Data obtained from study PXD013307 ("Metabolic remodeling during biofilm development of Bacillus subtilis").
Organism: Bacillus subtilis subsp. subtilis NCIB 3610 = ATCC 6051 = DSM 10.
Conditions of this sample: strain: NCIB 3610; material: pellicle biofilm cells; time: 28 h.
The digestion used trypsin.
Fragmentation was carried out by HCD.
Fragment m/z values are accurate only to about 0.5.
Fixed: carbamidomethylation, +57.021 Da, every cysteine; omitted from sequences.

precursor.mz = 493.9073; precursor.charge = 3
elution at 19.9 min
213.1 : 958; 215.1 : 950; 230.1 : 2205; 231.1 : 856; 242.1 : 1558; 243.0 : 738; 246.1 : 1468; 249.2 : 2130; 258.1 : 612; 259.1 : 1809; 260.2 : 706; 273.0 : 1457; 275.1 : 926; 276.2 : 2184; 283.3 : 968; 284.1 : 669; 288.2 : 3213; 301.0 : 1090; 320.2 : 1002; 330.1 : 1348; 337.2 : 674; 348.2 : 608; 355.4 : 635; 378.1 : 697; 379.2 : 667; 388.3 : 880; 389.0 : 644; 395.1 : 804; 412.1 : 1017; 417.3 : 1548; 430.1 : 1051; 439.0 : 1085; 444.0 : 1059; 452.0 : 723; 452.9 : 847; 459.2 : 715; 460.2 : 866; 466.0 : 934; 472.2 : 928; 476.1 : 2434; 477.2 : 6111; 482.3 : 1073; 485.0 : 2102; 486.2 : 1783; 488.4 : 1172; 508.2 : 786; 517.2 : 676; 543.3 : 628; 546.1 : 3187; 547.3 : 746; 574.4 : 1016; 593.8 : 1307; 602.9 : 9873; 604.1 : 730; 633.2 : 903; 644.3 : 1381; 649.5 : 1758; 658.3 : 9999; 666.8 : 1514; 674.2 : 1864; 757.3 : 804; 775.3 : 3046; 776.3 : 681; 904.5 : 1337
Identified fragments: {"y2 +IR": 288.2, "y3 +E": 417.3, "y4 +E": 546.1, "y5 +K": 674.2, "y6 +T": 775.3, "y6++": 388.3, "y7 +E": 904.5, "y7++": 452.9, "y8++ +E": 517.2, "y9++ +N": 574.4, "y10++ +G": 602.9, "y11++ +Q": 666.8, "b2 +FQ": 276.2, "b2-H2O": 258.1, "b4-NH3": 430.1, "b11-H2O++": 644.3, "b2-NH3 or y6+++": 259.1, "y4 M+1": 547.3, "y6 M+1": 776.3}
First choice: FQGNEETKEEIR (high, 99%)
Molecular formula: C62H98N18O24 | Calculated mass: 1478.7001 Da | Bond coverage: 10 of 11 | Source protein: Putative teichuronic acid biosynthesis glycosyltransferase TuaC (tuaC, O32272) | Protein's organism: Bacillus subtilis | Measured neutral mass: 1478.700 Da | Order not shown by the fragments: I11-R12